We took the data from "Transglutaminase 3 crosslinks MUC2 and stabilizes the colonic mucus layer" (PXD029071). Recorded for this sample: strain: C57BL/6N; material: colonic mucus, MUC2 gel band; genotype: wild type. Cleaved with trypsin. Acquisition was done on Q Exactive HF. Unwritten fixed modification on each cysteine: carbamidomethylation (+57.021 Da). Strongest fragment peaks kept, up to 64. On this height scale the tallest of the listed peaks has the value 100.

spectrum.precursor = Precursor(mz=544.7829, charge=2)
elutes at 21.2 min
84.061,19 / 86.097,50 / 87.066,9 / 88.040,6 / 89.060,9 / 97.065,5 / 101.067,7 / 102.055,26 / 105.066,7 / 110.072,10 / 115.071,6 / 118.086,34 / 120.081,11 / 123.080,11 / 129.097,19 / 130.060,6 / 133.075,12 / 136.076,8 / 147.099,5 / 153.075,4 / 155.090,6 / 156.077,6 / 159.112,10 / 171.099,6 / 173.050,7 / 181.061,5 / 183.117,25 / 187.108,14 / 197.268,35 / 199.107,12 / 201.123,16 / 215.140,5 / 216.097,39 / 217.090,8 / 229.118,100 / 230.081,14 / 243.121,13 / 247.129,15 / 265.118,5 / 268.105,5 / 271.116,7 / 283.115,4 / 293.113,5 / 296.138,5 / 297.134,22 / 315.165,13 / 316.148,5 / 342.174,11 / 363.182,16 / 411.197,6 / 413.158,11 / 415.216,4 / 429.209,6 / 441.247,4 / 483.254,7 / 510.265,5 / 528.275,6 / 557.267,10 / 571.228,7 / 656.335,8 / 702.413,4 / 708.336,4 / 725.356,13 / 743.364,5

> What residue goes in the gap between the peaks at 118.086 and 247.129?
Difference 129.043, in line with glutamate (E) (residue mass 129.043).

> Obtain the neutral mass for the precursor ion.
(m/z − 1.00728) × 2 = 1087.551 Da.

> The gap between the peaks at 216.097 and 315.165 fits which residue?
The spacing of 99.068 matches valine (V), whose residue mass is 99.068.

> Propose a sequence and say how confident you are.
SQVGGQVSVEV [near certain]

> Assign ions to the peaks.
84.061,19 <unknown> / 86.097,50 <unknown> / 87.066,9 <unknown> / 88.040,6 <unknown> / 89.060,9 <unknown> / 97.065,5 <unknown> / 101.067,7 <unknown> / 102.055,26 <Imm-E> / 105.066,7 <unknown> / 110.072,10 <unknown> / 115.071,6 <unknown> / 118.086,34 <y_1> / 120.081,11 <unknown> / 123.080,11 <unknown> / 129.097,19 <unknown> / 130.060,6 <unknown> / 133.075,12 <unknown> / 136.076,8 <unknown> / 147.099,5 <unknown> / 153.075,4 <unknown> / 155.090,6 <unknown> / 156.077,6 <unknown> / 159.112,10 <unknown> / 171.099,6 <unknown> / 173.050,7 <unknown> / 181.061,5 <unknown> / 183.117,25 <unknown> / 187.108,14 <unknown> / 197.268,35 <unknown> / 199.107,12 <unknown> / 201.123,16 <unknown> / 215.140,5 <unknown> / 216.097,39 <b_2> / 217.090,8 <unknown> / 229.118,100 <y_2-H2O> / 230.081,14 <unknown> / 243.121,13 <unknown> / 247.129,15 <y_2> / 265.118,5 <unknown> / 268.105,5 <unknown> / 271.116,7 <unknown> / 283.115,4 <unknown> / 293.113,5 <unknown> / 296.138,5 <unknown> / 297.134,22 <unknown> / 315.165,13 <b_3> / 316.148,5 <int. SVE> / 342.174,11 <int. QVGG> / 363.182,16 <unknown> / 411.197,6 <b_5-H2O> / 413.158,11 <unknown> / 415.216,4 <y_4-H2O> / 429.209,6 <b_5> / 441.247,4 <unknown> / 483.254,7 <unknown> / 510.265,5 <unknown> / 528.275,6 <unknown> / 557.267,10 <b_6> / 571.228,7 <unknown> / 656.335,8 <b_7> / 702.413,4 <unknown> / 708.336,4 <unknown> / 725.356,13 <b_8-H2O> / 743.364,5 <b_8>

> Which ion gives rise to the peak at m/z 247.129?
m/z: 247.129 | Ion: y_2 | Description: the last 2 residues (EV), charge 1+

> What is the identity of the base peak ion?
You are looking at y_2-H2O at m/z 229.118, which corresponds to the last 2 residues (EV), charge 1+ after loss of water.

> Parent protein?
Keratin, type I cytoskeletal 19 (Krt19, P19001), residues 230 to 240.

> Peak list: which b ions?
b2, b3, b5, b6, b7 and b8.